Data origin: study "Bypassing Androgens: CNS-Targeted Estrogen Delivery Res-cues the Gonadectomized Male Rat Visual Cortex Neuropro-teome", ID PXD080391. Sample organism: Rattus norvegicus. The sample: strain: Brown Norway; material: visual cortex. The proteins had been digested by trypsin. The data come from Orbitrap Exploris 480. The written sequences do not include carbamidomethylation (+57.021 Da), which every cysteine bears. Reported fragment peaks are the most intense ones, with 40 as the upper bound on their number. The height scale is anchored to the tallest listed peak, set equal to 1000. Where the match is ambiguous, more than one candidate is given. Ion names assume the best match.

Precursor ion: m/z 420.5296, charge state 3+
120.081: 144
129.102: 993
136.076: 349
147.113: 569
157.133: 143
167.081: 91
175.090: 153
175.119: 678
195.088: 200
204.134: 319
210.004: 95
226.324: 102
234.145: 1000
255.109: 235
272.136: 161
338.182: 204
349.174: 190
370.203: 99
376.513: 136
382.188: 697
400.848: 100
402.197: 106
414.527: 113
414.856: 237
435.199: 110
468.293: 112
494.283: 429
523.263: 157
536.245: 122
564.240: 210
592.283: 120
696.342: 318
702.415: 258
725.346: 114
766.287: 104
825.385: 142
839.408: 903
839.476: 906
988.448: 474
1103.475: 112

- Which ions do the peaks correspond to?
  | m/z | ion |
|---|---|
| 382.188 | y8+++ |
| 175.119 | y1 |
| 988.448 | y7 |
| 494.283 | y3 |
| 136.076 | imm. Y |
| 696.342 | y5 |
| 414.856 | p-NH3+++ |
| 255.109 | b2-NH3 |
| 564.240 | b4 |
| 338.182 | y2 |
| 272.136 | b2 |
| 825.385 | y6 |
| 536.245 | a4 |
| 592.283 | y4-NH3 |
| 414.527 | p-H2O+++ |
| 435.199 | b3 |

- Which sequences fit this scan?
  DRYESDRYR
Probability: 99%
Next best: -